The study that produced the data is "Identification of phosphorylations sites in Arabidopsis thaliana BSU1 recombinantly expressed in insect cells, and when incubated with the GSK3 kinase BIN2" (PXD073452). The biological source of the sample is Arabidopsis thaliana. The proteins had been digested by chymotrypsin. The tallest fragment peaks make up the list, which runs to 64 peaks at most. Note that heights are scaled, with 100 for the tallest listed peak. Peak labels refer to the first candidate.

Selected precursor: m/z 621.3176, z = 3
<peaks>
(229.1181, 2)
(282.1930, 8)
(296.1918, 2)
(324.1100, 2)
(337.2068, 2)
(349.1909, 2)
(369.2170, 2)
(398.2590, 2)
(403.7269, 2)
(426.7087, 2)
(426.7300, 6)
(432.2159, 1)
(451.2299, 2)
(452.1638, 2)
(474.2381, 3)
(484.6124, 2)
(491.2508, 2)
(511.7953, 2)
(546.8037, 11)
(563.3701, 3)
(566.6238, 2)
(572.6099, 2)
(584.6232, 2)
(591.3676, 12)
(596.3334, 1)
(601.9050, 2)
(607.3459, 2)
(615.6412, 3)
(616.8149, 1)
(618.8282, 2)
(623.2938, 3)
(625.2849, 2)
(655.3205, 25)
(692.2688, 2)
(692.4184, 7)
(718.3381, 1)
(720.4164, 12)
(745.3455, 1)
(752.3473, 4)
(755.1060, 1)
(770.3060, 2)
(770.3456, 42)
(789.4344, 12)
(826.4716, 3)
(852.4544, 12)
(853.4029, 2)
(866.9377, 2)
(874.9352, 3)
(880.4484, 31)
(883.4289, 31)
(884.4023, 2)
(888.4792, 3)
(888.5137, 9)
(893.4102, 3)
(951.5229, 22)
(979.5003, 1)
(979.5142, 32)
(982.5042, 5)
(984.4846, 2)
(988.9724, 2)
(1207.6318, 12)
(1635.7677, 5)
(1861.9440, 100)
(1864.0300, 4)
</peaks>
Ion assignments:
| m/z | ion |
|---|---|
| 451.2299 | y3 |
| 655.3205 | y5 |
| 770.3456 | y6 |
| 883.4289 | y7 |
| 982.5042 | y8 |
| 1635.7677 | y13 |
| 874.9352 | y14++ |
| 591.3676 | b5 |
| 296.1918 | b5++ |
| 720.4164 | b6 |
| 880.4484 | b7 |
| 979.5142 | b8 |
| 546.8037 | b9++ |
| 1207.6318 | b10 |
| 752.3473 | y6-H2O |
| 432.2159 | b7-NH3++ |
| 692.4184 | a6 |
| 852.4544 | a7 |
| 951.5229 | a8 |
| 615.6412 | parent-NH3+++ |
| 1861.9440 | parent |
| 229.1181 | int ID |
Assignment: ILRAHEC(cam)VIDGFERF 99%
PTMs: carbamidomethylation on C7
Chemical formula: C83H128N24O23S
Calculated mass: 1860.9305 Da
Bonds covered: 9 of 14
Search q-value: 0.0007
Precursor neutral mass: 1860.931 Da
Specificity: one end was not made by the enzyme
Residues the ladder does not order: R3-H5, G11-F12, E13-F15